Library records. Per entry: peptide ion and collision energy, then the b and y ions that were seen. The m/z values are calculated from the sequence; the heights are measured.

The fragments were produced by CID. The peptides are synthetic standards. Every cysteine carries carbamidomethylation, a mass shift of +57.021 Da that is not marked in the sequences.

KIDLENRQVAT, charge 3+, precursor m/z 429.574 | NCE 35
m/z = 191.103 intensity = 1 ann = y2
m/z = 357.213 intensity = 3 ann = b3
m/z = 409.212 intensity = 2 ann = y7^2
m/z = 418.230 intensity = 100 ann = y4
m/z = 470.297 intensity = 1 ann = b4
m/z = 499.275 intensity = 5 ann = b8^2
m/z = 548.809 intensity = 19 ann = b9^2
m/z = 584.328 intensity = 77 ann = b10^2
m/z = 599.340 intensity = 5 ann = b5

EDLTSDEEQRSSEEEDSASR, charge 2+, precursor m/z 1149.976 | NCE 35
m/z = 420.220 intensity = 26 ann = y4
m/z = 535.247 intensity = 5 ann = y5
m/z = 664.290 intensity = 6 ann = y6
m/z = 690.803 intensity = 11 ann = y12^2
m/z = 755.324 intensity = 7 ann = y13^2
m/z = 793.332 intensity = 9 ann = y7
m/z = 819.846 intensity = 52 ann = y14^2
m/z = 877.359 intensity = 2 ann = y15^2
m/z = 920.875 intensity = 1 ann = y16^2
m/z = 922.375 intensity = 3 ann = y8
m/z = 971.399 intensity = 2 ann = y17^2
m/z = 1009.407 intensity = 5 ann = y9
m/z = 1019.404 intensity = 11 ann = b18^2
m/z = 1027.941 intensity = 100 ann = y18^2
m/z = 1085.454 intensity = 10 ann = y19^2
m/z = 1096.439 intensity = 8 ann = y10
m/z = 1203.512 intensity = 3 ann = b10
m/z = 1290.544 intensity = 2 ann = b11
m/z = 1380.599 intensity = 2 ann = y12
m/z = 1506.619 intensity = 5 ann = b13
m/z = 1635.662 intensity = 7 ann = b14
m/z = 1764.704 intensity = 3 ann = b15
m/z = 1879.731 intensity = 14 ann = b16

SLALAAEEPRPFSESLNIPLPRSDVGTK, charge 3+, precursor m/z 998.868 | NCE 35
m/z = 385.245 intensity = 6 ann = b4
m/z = 404.250 intensity = 14 ann = y4
m/z = 430.235 intensity = 2 ann = y8^2
m/z = 456.282 intensity = 3 ann = b5
m/z = 527.319 intensity = 3 ann = b6
m/z = 535.304 intensity = 12 ann = y10^2
m/z = 591.846 intensity = 3 ann = y11^2
m/z = 648.867 intensity = 3 ann = y12^2
m/z = 656.361 intensity = 5 ann = b7
m/z = 685.359 intensity = 2 ann = b13^2
m/z = 705.409 intensity = 2 ann = y13^2
m/z = 748.925 intensity = 8 ann = y14^2
m/z = 749.880 intensity = 11 ann = b14^2
m/z = 762.410 intensity = 3 ann = y7
m/z = 785.404 intensity = 9 ann = b8
m/z = 793.396 intensity = 6 ann = b15^2
m/z = 813.446 intensity = 5 ann = y15^2
m/z = 849.938 intensity = 6 ann = b16^2
m/z = 856.963 intensity = 6 ann = y16^2
m/z = 859.463 intensity = 11 ann = y8
m/z = 882.457 intensity = 3 ann = b9
m/z = 906.960 intensity = 8 ann = b17^2
m/z = 930.497 intensity = 3 ann = y17^2
m/z = 963.502 intensity = 38 ann = b18^2
m/z = 972.547 intensity = 12 ann = y9
m/z = 979.023 intensity = 8 ann = y18^2
m/z = 1038.558 intensity = 9 ann = b10
m/z = 1068.570 intensity = 5 ann = b20^2
m/z = 1069.600 intensity = 86 ann = y10
m/z = 1105.600 intensity = 41 ann = y20^2
m/z = 1117.097 intensity = 3 ann = b21^2
m/z = 1135.611 intensity = 3 ann = b11
m/z = 1170.121 intensity = 8 ann = y21^2
m/z = 1182.684 intensity = 11 ann = y11
m/z = 1195.147 intensity = 3 ann = b22^2
m/z = 1234.643 intensity = 20 ann = y22^2
m/z = 1238.663 intensity = 3 ann = b23^2
m/z = 1270.161 intensity = 41 ann = y23^2
m/z = 1282.679 intensity = 6 ann = b12
m/z = 1296.727 intensity = 100 ann = y12
m/z = 1305.680 intensity = 35 ann = y24^2
m/z = 1345.711 intensity = 6 ann = b25^2
m/z = 1362.222 intensity = 6 ann = y25^2
m/z = 1369.711 intensity = 3 ann = b13
m/z = 1374.222 intensity = 8 ann = b26^2
m/z = 1397.740 intensity = 12 ann = y26^2
m/z = 1409.811 intensity = 3 ann = y13
m/z = 1424.746 intensity = 15 ann = b27^2
m/z = 1498.754 intensity = 8 ann = b14
m/z = 1812.913 intensity = 3 ann = b17
m/z = 1925.997 intensity = 8 ann = b18

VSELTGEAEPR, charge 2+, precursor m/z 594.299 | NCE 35
m/z = 175.119 intensity = 2 ann = y1
m/z = 187.108 intensity = 4 ann = b2
m/z = 272.172 intensity = 58 ann = y2
m/z = 316.150 intensity = 11 ann = b3
m/z = 380.185 intensity = 1 ann = y7^2
m/z = 401.214 intensity = 46 ann = y3
m/z = 429.234 intensity = 27 ann = b4
m/z = 472.251 intensity = 36 ann = y4
m/z = 501.249 intensity = 18 ann = y9^2
m/z = 530.282 intensity = 25 ann = b5
m/z = 544.765 intensity = 7 ann = y10^2
m/z = 587.304 intensity = 4 ann = b6
m/z = 601.294 intensity = 13 ann = y5
m/z = 658.315 intensity = 100 ann = y6
m/z = 716.346 intensity = 17 ann = b7
m/z = 759.363 intensity = 85 ann = y7
m/z = 787.383 intensity = 24 ann = b8
m/z = 872.447 intensity = 28 ann = y8
m/z = 916.426 intensity = 54 ann = b9
m/z = 1001.490 intensity = 13 ann = y9
m/z = 1013.479 intensity = 2 ann = b10
m/z = 1088.522 intensity = 4 ann = y10

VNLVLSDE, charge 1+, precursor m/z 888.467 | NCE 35
m/z = 263.087 intensity = 3 ann = y2
m/z = 327.203 intensity = 48 ann = b3
m/z = 350.119 intensity = 4 ann = y3
m/z = 426.271 intensity = 46 ann = b4
m/z = 463.203 intensity = 41 ann = y4
m/z = 539.355 intensity = 95 ann = b5
m/z = 562.272 intensity = 28 ann = y5
m/z = 626.387 intensity = 29 ann = b6
m/z = 675.356 intensity = 24 ann = y6
m/z = 741.414 intensity = 100 ann = b7
m/z = 789.399 intensity = 6 ann = y7